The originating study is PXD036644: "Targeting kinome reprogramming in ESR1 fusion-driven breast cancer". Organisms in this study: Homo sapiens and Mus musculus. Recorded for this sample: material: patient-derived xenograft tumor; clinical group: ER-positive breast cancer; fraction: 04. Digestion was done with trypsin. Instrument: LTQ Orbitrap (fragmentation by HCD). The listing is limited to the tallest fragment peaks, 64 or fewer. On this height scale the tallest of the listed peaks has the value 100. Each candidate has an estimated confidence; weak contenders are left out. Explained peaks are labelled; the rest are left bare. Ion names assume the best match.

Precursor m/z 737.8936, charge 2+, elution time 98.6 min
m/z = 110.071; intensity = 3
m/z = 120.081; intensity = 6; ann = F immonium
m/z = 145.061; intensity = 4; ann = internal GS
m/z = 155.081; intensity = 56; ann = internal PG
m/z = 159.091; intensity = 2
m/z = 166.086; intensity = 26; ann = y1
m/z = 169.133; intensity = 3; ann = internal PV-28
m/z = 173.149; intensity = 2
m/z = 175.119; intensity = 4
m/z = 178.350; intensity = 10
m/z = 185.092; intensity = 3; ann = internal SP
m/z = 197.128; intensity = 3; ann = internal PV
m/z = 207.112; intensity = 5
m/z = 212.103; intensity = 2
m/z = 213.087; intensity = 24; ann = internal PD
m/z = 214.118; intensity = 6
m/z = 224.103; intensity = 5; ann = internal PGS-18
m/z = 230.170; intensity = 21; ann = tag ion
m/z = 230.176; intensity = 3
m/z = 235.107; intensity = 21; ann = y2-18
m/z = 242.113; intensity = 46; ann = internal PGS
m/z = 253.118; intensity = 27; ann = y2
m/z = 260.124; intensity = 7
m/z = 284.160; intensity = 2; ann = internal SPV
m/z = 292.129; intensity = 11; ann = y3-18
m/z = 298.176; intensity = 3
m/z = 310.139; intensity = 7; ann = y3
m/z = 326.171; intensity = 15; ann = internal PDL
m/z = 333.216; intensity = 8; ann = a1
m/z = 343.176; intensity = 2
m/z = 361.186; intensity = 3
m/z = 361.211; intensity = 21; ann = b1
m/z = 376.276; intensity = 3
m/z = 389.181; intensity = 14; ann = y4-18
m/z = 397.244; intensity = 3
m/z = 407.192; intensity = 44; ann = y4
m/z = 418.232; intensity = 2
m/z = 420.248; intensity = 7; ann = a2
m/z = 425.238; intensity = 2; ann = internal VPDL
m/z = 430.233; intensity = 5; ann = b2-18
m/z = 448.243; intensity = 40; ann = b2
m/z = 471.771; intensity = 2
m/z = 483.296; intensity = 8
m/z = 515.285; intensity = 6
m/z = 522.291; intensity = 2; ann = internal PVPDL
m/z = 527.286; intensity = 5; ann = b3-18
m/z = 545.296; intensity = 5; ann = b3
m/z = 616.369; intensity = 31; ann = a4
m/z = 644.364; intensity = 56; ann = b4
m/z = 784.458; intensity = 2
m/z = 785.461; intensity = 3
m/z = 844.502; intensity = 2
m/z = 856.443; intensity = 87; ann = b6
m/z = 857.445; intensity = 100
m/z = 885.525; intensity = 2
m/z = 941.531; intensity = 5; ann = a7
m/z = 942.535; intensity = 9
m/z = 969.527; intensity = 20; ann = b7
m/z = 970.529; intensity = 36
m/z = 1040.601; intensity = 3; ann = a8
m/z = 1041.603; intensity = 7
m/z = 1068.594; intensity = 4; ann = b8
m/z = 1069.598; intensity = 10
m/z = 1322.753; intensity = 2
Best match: (+229.16)-MSPVPDLVPGSF (prob. 99%)
PTMs: a TMT 6/10/11-plex tag on the N-terminus | Molecular formula: C65[13C]4H108N13[15N]O19S | Precursor error: -0.9 ppm | Cleavages seen: 10 of 11 | Cleavage: one end was not made by the enzyme | Order taken from the database: P5-D6